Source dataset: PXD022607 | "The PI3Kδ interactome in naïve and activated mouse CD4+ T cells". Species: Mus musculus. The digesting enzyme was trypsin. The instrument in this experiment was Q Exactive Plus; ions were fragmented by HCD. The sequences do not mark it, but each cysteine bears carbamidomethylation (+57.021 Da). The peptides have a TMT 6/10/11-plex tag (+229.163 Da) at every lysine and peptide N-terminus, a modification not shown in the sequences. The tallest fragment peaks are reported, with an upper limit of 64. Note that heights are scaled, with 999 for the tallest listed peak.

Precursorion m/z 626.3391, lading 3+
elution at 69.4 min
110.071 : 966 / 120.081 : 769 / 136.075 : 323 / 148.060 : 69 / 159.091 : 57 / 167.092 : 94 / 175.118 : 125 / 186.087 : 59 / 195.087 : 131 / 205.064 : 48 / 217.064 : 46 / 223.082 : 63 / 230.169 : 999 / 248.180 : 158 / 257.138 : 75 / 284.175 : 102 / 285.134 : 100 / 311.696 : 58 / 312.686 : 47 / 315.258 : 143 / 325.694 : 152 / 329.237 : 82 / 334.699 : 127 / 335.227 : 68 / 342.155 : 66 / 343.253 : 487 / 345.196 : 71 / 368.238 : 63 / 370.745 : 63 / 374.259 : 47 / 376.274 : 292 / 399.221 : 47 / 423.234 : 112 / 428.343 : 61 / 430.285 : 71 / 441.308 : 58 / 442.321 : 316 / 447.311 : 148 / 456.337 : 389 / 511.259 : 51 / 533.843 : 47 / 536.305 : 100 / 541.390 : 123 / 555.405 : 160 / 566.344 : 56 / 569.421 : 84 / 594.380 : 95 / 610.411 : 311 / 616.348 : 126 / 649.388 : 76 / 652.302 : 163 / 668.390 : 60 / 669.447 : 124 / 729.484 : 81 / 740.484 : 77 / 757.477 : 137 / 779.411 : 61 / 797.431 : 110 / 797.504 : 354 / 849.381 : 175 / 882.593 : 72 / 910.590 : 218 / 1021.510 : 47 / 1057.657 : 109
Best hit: N(+0.98)GTLYGQGVYFAK
Certainty: 80%
Also possible: other - 20%
Assigned peaks: 376.274 y1, 447.311 y2, 594.380 y3, 345.196 b1, 616.348 b4, 779.411 b5, 1021.510 b8, 430.285 y2-NH3, 120.081 imm. F, 136.075 imm. Y, 230.169 whole tag